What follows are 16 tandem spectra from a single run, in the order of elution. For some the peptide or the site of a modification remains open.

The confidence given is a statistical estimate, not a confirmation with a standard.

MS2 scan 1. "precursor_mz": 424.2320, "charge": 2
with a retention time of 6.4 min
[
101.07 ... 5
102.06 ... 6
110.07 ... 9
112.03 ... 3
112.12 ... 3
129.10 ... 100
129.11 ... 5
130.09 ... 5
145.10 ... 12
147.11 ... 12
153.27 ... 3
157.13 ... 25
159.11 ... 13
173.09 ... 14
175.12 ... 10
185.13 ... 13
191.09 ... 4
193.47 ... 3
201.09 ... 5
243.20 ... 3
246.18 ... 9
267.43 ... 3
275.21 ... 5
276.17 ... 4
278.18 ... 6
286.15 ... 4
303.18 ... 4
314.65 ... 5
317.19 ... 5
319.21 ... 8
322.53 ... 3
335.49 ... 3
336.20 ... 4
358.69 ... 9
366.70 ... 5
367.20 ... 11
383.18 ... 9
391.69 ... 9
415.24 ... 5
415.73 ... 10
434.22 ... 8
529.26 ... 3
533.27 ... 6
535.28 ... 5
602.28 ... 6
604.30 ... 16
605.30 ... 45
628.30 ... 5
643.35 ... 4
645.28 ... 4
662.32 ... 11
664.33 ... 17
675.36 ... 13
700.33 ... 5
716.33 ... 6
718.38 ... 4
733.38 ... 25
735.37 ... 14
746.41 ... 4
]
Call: TAEGKDVK 0.55 / none of these 0.45
Peak annotations:
147.11 y1
246.18 y2
675.36 y6
746.41 y7
173.09 b2
602.28 b6
129.10 y1-H2O
130.09 y1-NH3
145.10 a2
415.73 prec-NH3++
102.06 imm E

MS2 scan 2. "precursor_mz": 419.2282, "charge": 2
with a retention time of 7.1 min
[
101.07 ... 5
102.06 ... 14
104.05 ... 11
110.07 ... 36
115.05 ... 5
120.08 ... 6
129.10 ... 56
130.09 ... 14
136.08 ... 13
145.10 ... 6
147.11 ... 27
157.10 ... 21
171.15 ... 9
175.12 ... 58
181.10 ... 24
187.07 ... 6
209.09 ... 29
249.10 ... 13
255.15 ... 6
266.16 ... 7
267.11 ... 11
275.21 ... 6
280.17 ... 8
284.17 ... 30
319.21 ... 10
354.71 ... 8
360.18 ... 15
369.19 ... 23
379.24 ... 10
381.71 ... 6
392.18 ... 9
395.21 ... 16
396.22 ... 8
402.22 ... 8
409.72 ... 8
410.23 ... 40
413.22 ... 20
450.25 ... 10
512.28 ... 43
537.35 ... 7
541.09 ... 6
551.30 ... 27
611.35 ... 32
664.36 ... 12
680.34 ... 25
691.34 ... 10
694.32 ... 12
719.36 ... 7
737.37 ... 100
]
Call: EPVVEHK 0.98
Elemental formula: C37H60N10O12
Precursor error: +3.1 ppm
Explained intensity: 43%
Peak annotations:
147.11 y1
284.17 y2
413.22 y3
512.28 y4
611.35 y5
354.71 y6++
691.34 b6
129.10 y1-H2O
130.09 y1-NH3
266.16 y2-H2O
395.21 y3-H2O
209.09 b2-H2O
102.06 a1
410.23 prec-H2O++
110.07 imm H

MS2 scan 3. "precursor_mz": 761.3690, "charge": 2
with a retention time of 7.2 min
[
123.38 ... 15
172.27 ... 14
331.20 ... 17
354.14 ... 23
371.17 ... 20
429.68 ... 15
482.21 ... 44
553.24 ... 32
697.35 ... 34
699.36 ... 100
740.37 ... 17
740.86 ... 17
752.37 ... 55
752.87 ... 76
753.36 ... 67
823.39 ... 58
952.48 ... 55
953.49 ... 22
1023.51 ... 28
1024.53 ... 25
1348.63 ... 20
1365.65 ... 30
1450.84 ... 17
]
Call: [Gln->pyro-Glu]-QGGQQAGGRPQQGGGR 0.90
Elemental formula: C59H96N26O22
Precursor error: +2.8 ppm
Explained intensity: 66%
Peak annotations:
699.36 y7
354.14 b4
482.21 b5
553.24 b6
823.39 b9
952.48 y10-NH3
1023.51 y11-NH3
697.35 y15-NH3++
752.37 prec-H2O++
752.87 prec-NH3++
371.17 internal-GGQQ

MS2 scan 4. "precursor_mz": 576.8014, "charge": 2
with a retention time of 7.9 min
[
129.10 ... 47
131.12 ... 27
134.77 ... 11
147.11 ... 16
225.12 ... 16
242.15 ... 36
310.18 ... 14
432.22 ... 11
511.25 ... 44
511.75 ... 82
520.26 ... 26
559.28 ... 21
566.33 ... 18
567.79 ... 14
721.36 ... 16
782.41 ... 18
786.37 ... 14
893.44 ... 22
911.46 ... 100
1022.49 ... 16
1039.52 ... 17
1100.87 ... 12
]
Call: no reliable match

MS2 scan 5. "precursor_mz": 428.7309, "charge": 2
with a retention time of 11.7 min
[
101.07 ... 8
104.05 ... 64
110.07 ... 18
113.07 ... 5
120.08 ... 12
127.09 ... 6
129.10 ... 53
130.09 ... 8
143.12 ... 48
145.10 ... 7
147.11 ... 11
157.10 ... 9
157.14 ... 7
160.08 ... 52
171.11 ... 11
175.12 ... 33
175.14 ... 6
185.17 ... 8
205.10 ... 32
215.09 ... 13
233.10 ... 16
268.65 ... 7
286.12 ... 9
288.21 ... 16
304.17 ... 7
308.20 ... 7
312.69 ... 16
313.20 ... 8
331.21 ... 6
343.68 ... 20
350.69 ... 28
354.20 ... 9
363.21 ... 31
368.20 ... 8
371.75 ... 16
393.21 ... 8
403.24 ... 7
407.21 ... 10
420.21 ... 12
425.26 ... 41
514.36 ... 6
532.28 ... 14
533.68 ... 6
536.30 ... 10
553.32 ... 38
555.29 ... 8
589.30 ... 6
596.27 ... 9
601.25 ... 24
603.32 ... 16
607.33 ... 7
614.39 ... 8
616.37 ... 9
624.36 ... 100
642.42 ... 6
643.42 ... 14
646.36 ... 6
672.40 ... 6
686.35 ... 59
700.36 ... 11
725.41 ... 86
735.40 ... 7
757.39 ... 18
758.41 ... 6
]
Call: VGPAEVER 0.98
Elemental formula: C36H61N11O13
Precursor error: +2.6 ppm
Explained intensity: 18%
Peak annotations:
175.12 y1
304.17 y2
403.24 y3
532.28 y4
603.32 y5
700.36 y6
350.69 y6++
757.39 y7
157.10 b2
129.10 a2
420.21 prec-NH3++

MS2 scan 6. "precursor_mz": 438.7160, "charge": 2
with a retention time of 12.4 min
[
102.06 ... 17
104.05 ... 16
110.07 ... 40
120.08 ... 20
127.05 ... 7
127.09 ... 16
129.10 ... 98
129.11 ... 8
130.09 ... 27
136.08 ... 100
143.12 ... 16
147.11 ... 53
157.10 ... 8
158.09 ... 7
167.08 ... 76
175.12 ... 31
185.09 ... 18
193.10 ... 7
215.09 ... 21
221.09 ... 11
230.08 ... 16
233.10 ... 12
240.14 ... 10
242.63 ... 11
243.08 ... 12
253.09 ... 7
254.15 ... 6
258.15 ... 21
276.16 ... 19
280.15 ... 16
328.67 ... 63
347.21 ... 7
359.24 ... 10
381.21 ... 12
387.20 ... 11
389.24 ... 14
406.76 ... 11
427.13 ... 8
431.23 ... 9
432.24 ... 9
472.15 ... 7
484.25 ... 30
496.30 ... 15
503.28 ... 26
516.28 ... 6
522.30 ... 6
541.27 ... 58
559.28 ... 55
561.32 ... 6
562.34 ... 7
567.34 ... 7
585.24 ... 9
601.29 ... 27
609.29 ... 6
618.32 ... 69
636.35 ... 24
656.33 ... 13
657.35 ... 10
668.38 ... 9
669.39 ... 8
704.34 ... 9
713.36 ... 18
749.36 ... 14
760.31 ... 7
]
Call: YGPPDATR 0.75 / none of these 0.25
Peak annotations:
175.12 y1
347.21 y3
559.28 y5
280.15 y5++
656.33 y6
328.67 y6++
713.36 y7
221.09 b2
158.09 y1-NH3
541.27 y5-H2O
193.10 a2
129.11 imm R
136.08 imm Y

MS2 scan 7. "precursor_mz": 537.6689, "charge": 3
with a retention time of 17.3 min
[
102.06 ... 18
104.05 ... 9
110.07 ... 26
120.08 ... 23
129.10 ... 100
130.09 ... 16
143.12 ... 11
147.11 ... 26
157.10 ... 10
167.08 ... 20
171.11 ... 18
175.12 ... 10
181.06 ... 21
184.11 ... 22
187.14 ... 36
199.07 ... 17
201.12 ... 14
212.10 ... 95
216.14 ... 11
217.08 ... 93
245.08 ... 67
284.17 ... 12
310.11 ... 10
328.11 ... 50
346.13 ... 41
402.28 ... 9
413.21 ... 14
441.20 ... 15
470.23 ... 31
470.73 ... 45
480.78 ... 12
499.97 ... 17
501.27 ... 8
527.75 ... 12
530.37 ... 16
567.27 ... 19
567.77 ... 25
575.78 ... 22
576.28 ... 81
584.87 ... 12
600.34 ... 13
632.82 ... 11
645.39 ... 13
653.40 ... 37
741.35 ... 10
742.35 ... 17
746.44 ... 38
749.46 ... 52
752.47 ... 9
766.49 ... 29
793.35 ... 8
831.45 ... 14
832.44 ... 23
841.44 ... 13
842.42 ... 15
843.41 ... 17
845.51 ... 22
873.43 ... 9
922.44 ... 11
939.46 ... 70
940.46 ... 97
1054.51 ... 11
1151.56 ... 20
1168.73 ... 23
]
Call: no confident match

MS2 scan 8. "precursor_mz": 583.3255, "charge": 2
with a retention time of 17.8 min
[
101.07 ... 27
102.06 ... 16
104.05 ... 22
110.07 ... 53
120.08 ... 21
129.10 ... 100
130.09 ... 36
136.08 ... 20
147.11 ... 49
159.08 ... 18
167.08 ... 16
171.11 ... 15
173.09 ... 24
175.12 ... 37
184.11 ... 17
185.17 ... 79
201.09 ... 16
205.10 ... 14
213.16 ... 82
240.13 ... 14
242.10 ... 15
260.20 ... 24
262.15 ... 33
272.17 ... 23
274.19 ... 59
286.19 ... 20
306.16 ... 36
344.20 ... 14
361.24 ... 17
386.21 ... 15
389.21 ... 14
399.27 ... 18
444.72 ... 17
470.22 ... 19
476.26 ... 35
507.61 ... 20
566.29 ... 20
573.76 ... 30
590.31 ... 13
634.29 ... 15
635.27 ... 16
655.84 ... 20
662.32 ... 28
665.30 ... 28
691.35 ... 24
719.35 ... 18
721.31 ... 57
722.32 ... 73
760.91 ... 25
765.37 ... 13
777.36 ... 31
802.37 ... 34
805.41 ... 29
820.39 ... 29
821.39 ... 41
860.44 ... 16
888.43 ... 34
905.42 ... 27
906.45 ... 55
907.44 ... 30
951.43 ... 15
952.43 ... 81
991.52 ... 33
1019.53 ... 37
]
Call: TMGRPYVTLK 0.55 / none of these 0.45
Peak annotations:
147.11 y1
260.20 y2
361.24 y3
805.41 b7
906.45 b8
1019.53 b9
129.10 y1-H2O
130.09 y1-NH3
888.43 b8-H2O
444.72 b8-H2O++
205.10 a2
104.05 imm M
136.08 imm Y

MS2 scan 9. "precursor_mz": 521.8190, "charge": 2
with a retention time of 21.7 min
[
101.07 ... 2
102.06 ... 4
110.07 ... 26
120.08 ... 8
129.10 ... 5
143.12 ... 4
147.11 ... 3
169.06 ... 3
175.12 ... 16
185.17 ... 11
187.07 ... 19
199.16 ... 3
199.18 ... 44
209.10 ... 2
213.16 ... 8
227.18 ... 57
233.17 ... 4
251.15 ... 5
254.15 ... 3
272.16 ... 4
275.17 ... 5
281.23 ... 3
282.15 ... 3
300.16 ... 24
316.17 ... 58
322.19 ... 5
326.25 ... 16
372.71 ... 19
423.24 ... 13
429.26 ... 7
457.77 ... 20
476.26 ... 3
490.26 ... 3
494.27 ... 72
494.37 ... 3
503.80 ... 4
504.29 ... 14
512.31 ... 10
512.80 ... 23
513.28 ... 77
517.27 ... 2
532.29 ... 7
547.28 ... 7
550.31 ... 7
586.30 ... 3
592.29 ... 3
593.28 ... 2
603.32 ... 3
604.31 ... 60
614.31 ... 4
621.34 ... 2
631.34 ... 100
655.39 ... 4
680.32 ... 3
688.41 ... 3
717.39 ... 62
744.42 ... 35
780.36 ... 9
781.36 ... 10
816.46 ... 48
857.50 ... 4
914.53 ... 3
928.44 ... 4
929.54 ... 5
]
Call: LLVLGGSQGAK 0.99
Elemental formula: C46H83N13O14
Precursor error: +5.0 ppm
Explained intensity: 32%
Peak annotations:
147.11 y1
275.17 y3
490.26 y5
547.28 y6
604.31 y7
717.39 y8
816.46 y9
929.54 y10
227.18 b2
326.25 b3
129.10 y1-H2O
586.30 y7-H2O
199.18 a2
101.07 imm Q
Likely interfering peptide: EGLLHATFR/2 at m/z 522.29, with y1 175.12, b2 187.07, b3 300.16, y2 322.19, y3 423.24, y4 494.27, b5 550.31, b6 621.34, y5 631.34, y6 744.42, y7 857.50

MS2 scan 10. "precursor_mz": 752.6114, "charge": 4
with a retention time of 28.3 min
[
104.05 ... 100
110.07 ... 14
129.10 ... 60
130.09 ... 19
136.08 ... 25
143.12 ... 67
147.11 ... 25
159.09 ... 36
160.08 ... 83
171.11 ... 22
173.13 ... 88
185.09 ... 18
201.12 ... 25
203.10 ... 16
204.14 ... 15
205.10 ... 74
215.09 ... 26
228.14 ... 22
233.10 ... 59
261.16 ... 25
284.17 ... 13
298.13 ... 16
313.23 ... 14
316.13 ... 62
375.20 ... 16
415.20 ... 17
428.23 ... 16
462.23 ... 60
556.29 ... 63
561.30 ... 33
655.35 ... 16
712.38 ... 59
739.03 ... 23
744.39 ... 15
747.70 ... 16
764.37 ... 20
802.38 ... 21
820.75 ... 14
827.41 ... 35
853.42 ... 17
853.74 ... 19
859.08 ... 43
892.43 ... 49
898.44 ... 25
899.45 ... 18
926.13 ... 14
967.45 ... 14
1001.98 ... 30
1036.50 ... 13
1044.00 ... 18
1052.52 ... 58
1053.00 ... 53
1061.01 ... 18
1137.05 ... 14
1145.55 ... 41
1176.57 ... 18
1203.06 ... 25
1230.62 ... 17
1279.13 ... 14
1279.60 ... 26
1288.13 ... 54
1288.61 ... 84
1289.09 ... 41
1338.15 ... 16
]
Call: no reliable match

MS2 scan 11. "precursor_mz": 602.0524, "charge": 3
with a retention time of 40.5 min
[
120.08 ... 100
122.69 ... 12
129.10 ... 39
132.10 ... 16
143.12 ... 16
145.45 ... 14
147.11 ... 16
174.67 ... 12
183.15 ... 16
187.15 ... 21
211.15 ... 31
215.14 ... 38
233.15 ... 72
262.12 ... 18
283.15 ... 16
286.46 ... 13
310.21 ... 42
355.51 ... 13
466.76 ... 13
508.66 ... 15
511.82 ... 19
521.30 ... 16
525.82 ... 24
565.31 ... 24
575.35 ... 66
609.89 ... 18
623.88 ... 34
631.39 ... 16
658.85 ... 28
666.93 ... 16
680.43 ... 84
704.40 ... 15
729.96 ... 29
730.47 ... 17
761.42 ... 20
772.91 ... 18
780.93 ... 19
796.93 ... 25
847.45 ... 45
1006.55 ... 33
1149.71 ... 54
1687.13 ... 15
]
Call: KILERDPVVVPLVITL 0.90
Elemental formula: C85H150N20O22
Precursor error: +6.7 ppm
Explained intensity: 39%
Peak annotations:
132.10 y1
233.15 y2
525.82 b9++
1149.71 b10
575.35 b10++
623.88 b11++
680.43 b12++
729.96 b13++
215.14 y2-H2O
310.21 internal-VPL

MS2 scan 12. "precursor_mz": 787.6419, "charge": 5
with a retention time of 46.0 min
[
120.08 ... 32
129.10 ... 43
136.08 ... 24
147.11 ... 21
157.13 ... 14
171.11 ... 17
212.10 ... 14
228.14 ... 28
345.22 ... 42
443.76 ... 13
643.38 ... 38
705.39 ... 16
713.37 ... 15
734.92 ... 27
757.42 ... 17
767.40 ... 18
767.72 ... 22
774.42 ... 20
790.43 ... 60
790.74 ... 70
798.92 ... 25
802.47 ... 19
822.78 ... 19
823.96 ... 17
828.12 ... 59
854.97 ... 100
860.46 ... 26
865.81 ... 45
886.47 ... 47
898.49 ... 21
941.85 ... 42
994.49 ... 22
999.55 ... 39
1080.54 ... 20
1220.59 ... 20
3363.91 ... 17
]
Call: RFTNALTTHPVTGQALPKYGTNILINILNEAGGLPTK 0.90
Elemental formula: C177H289N49O52
Precursor error: +6.5 ppm
Explained intensity: 55%
Peak annotations:
147.11 y1
345.22 y3
643.38 y7
886.47 y9
999.55 y10
854.97 b16++
790.43 b22+++
828.12 b23+++
865.81 b24+++
129.10 y1-H2O
171.11 internal-GL
228.14 internal-NI
120.08 imm F
136.08 imm Y

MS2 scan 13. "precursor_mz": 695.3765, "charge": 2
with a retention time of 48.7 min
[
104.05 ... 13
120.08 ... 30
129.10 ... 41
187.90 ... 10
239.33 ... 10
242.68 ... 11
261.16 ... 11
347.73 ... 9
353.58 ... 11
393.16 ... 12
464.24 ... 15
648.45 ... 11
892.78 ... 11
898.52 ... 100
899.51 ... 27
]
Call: MGFGVPIDVWLR 0.60 / none of these 0.40
Peak annotations:
898.52 y7
393.16 b4
104.05 imm M
120.08 imm F

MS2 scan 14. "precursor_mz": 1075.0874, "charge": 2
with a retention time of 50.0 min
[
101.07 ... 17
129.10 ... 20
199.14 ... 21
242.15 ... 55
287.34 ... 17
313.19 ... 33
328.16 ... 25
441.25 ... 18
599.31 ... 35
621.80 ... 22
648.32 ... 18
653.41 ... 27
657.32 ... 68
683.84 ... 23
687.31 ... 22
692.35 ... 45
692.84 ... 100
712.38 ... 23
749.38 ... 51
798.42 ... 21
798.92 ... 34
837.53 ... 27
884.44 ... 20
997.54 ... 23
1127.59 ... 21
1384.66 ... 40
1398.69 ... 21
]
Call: GAGAEALSINGQRIVAHSEIR 0.60 / none of these 0.40
Peak annotations:
712.38 y6
657.32 b8
884.44 b10
101.07 a2

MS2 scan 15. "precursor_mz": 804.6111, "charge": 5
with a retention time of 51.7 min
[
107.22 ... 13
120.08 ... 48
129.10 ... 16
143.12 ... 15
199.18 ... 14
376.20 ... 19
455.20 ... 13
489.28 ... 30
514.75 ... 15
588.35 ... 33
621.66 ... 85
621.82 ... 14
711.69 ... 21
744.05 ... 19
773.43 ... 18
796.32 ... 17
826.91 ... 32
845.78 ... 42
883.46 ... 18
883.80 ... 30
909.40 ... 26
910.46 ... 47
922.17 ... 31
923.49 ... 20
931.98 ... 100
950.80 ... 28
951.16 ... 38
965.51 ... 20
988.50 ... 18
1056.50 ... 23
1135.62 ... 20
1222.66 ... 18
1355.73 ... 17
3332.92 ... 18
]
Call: EGHDGSGVGLFLSDLGGPFGEMKDAPILSGIFTDEGLKR 0.90
Elemental formula: C178H276N46O58S
Precursor error: +10.2 ppm
Explained intensity: 31%
Peak annotations:
965.51 y8
1135.62 y10
1222.66 y11
773.43 y14++
845.78 y24+++
883.46 y25+++
950.80 y27+++
988.50 y28+++
796.32 b9
909.40 b10
455.20 b10++
120.08 imm F

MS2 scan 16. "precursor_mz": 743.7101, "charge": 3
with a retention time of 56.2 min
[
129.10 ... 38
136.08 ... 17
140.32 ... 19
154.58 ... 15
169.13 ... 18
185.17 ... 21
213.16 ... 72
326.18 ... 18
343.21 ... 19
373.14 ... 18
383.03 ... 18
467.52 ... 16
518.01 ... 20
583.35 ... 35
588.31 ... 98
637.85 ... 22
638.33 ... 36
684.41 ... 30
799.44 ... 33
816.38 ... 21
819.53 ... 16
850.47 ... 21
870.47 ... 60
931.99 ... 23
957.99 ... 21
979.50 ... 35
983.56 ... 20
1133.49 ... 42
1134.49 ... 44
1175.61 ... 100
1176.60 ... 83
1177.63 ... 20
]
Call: TPMNAIMGMADLLADTPLTPR 0.90
Elemental formula: C95H161N25O30S3
Precursor error: +3.6 ppm
Explained intensity: 23%
Peak annotations:
684.41 y6
799.44 y7
870.47 y8
983.56 y9
816.38 b8
1133.49 b11
1134.49 b11 iso1

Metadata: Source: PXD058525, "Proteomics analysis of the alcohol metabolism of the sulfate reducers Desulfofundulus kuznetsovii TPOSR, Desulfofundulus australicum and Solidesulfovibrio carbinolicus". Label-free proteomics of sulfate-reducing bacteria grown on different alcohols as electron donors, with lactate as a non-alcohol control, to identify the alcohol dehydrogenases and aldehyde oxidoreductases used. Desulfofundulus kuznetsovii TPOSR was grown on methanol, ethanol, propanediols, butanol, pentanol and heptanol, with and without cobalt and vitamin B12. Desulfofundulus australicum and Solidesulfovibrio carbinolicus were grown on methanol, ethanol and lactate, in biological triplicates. The sample: material: cells; genotype: wild type; treatment: electron donor: methanol; dose: 20 mM; medium: sulfate basal medium with cobalt and vitamin B12; time: mid-exponential phase. Digestion enzyme: trypsin. These are HCD spectra acquired on Orbitrap Exploris 480.